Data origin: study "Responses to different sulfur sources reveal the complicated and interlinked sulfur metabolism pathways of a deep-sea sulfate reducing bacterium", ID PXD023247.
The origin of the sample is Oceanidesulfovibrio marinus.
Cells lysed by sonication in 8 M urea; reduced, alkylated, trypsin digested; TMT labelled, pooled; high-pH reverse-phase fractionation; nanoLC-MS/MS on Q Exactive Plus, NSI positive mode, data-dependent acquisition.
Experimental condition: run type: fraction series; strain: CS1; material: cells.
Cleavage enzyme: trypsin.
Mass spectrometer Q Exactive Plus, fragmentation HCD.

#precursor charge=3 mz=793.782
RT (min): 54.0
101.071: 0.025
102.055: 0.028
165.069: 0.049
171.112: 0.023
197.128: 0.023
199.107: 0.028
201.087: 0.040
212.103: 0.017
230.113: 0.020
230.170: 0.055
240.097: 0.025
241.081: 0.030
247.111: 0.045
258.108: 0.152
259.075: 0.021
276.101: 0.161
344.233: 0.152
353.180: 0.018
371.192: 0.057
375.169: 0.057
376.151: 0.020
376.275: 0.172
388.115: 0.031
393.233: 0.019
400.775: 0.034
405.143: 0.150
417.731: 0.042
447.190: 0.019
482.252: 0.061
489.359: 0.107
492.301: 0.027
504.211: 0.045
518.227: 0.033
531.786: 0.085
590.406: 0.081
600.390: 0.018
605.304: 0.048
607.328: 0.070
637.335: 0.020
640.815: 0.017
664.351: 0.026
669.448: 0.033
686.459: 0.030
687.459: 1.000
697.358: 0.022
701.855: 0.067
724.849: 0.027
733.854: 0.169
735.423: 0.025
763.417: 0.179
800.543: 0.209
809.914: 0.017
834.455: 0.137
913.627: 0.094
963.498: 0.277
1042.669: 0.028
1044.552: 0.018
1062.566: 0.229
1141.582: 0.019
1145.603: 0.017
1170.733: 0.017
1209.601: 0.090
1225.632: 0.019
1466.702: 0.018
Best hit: [TMT6plex]-YVDGVAEVM[Oxidation]QEILPTLK[TMT6plex], firm, 99%
Modified residues: a TMT 6/10/11-plex tag on the N-terminus, oxidation on M9 and a TMT 6/10/11-plex tag on K17
Chemical formula: C102[13C]8H181N21[15N]2O32S
Calculated mass: 2378.3173 Da
Bonds covered: 16 of 16
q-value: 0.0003
Organism: Oceanidesulfovibrio marinus
Observed mass: 2378.324 Da
Order not fixed by the main ion series: none
Assigned peaks:
101.071: 0.025 [imm Q]
102.055: 0.028 [imm E]
165.069: 0.049 [?]
171.112: 0.023 [internal-VA]
197.128: 0.023 [?]
199.107: 0.028 [internal-PT]
201.087: 0.040 [internal-AE]
212.103: 0.017 [?]
230.113: 0.020 [internal-QE-CO]
230.170: 0.055 [tag ion]
240.097: 0.025 [internal-QE-H2O]
241.081: 0.030 [?]
247.111: 0.045 [internal-VM[Oxidation]]
258.108: 0.152 [internal-QE]
259.075: 0.021 [?]
276.101: 0.161 [internal-M[Oxidation]Q]
344.233: 0.152 [y4++]
353.180: 0.018 [internal-QEI-H2O]
371.192: 0.057 [internal-QEI]
375.169: 0.057 [internal-VM[Oxidation]Q]
376.151: 0.020 [internal-EVM[Oxidation]]
376.275: 0.172 [y1+]
388.115: 0.031 [?]
393.233: 0.019 [b1+]
400.775: 0.034 [y5++]
405.143: 0.150 [internal-M[Oxidation]QE]
417.731: 0.042 [?]
447.190: 0.019 [internal-AEVM[Oxidation]]
482.252: 0.061 [?]
489.359: 0.107 [y2+]
492.301: 0.027 [b2+]
504.211: 0.045 [internal-EVM[Oxidation]Q]
518.227: 0.033 [internal-M[Oxidation]QEI]
531.786: 0.085 [?]
590.406: 0.081 [y3+]
600.390: 0.018 [?]
605.304: 0.048 [?]
607.328: 0.070 [b3+]
637.335: 0.020 [?]
640.815: 0.017 [?]
664.351: 0.026 [b4+]
669.448: 0.033 [y4-H2O+]
686.459: 0.030 [?]
687.459: 1.000 [y4+]
697.358: 0.022 [?]
701.855: 0.067 [?]
724.849: 0.027 [?]
733.854: 0.169 [?]
735.423: 0.025 [a5+]
763.417: 0.179 [b5+]
800.543: 0.209 [y5+]
809.914: 0.017 [?]
834.455: 0.137 [b6+]
913.627: 0.094 [y6+]
963.498: 0.277 [b7+]
1042.669: 0.028 [y7+]
1044.552: 0.018 [b8-H2O+]
1062.566: 0.229 [b8+]
1141.582: 0.019 [?]
1145.603: 0.017 [b9-CH4SO+]
1170.733: 0.017 [y8+]
1209.601: 0.090 [b9+]
1225.632: 0.019 [?]
1466.702: 0.018 [b11+]